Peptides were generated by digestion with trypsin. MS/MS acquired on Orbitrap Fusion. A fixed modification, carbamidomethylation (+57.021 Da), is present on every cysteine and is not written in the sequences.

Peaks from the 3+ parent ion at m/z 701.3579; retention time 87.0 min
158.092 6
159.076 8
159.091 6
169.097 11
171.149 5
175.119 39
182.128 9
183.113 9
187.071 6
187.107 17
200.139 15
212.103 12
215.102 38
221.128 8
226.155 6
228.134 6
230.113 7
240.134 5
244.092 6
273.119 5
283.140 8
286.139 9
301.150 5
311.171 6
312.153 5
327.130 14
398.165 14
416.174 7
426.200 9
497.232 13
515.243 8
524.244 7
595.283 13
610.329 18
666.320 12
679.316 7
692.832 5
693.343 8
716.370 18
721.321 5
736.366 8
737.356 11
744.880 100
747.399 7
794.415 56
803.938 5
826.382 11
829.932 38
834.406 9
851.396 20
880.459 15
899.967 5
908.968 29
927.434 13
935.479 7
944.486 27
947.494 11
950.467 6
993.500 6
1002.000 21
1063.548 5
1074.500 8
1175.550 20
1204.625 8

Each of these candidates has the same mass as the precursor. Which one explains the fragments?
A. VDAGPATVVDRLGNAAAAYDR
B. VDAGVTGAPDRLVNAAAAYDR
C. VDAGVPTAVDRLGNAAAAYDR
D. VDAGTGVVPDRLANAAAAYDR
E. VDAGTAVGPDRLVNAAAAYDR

Choice E (VDAGTAVGPDRLVNAAAAYDR).

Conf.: 99%
Marked peaks: y1-NH3 = 158.092, internal GT = 159.076, y1 = 175.119, internal DA = 187.071, a2 = 187.107, internal AGT-H2O = 212.103, b2 = 215.102, internal AVG = 228.134, internal AGT = 230.113, internal DAG = 244.092, y2-NH3 = 273.119, b3 = 286.139, internal AGTA = 301.150, y8++ = 426.200, b6-H2O = 497.232, b6 = 515.243, y4 = 524.244, y5 = 595.283, y11++ = 610.329, y6 = 666.320, y13++ = 716.370, y14-NH3++ = 736.366, y7 = 737.356, y14++ = 744.880, y15++ = 794.415, y16++ = 829.932, y8 = 851.396, y17++ = 880.459, y18-H2O++ = 899.967, y18++ = 908.968, y19-H2O++ = 935.479, y19++ = 944.486, y9 = 950.467, y20++ = 1002.000, y10 = 1063.548